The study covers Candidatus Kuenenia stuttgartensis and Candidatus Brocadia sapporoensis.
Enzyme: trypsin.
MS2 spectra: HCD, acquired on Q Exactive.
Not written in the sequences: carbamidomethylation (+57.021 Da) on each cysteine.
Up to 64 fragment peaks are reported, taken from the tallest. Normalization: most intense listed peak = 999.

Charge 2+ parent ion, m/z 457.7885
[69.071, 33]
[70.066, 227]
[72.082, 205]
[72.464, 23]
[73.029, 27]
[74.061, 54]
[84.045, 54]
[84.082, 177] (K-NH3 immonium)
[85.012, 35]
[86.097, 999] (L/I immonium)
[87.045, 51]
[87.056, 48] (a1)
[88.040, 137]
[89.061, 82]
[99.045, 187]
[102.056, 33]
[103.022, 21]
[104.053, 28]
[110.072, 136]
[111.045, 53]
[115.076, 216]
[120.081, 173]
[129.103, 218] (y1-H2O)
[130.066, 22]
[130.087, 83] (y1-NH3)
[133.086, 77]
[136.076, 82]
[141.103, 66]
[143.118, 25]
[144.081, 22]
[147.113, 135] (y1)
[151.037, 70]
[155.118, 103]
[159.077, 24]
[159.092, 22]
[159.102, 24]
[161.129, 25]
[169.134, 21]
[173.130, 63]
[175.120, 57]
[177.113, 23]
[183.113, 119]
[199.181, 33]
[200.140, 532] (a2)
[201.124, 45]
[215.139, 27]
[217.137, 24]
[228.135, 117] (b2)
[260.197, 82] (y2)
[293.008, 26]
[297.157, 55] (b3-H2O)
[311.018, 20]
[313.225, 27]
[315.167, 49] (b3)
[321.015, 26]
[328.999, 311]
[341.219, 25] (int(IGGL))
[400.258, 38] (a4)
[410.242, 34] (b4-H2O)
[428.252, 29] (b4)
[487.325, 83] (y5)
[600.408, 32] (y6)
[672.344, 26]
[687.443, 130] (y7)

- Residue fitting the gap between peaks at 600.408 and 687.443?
  Observed difference: 87.035. Matching residue: serine (S). Residue mass: 87.032.

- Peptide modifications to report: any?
  No, there is none to report.

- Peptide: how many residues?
  9 residues long.

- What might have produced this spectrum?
  1. NISIGGLLK | 99%

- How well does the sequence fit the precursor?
  theoretical_mz=457.7871; error=+3.0 ppm.

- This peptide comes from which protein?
  Exported protein (KsCSTR_12640, Q1Q0F7, Kuenenia stuttgartiensis), residues 295 to 303.

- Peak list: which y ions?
  y1, y2, y5, y6 and y7.